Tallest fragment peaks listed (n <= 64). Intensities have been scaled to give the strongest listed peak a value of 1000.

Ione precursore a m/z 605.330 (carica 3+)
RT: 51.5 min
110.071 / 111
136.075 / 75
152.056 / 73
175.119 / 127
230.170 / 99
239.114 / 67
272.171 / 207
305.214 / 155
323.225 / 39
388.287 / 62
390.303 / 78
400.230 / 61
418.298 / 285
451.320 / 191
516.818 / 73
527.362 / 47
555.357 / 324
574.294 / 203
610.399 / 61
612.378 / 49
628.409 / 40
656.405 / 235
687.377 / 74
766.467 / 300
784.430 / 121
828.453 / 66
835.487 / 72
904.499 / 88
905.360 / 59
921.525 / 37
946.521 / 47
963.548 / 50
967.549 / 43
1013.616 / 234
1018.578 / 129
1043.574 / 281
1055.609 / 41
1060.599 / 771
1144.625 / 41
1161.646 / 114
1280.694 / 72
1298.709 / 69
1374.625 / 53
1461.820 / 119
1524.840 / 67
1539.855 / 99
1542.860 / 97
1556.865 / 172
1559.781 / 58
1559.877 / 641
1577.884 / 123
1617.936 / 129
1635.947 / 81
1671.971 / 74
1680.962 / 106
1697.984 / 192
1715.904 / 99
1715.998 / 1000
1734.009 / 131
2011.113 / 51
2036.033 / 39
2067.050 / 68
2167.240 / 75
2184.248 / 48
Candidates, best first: {"[TMTpro]-IHTPGAS[Phospho]PQLRPR": 0.99}
Mods: a TMTpro tag on the N-terminus and phosphorylation on S7
Monoisotopic mass: 1812.9685 Da
Cleavages seen: 6 of 12
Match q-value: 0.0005
Species: Mus musculus
Precursor neutral mass: 1812.968 Da
Order not shown by the fragments: P4-S7, P8-R11
Assigned peaks: 110.071 imm(H); 175.119 y1; 272.171 y2; 305.214 tag ion; 390.303 a1; 418.298 b1; 527.362 a2; 555.357 b2; 628.409 a3; 656.405 b3; 766.467 y6; 835.487 y7-H3PO4; 963.548 y9-H3PO4; 1060.599 y10-H3PO4; 1161.646 y11-H3PO4; 1298.709 y12-H3PO4

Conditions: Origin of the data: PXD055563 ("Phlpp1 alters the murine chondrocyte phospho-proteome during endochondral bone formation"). Species sampled: Mus musculus. The proteins were cleaved with trypsin. Mass spectrometer: Orbitrap Fusion Lumos.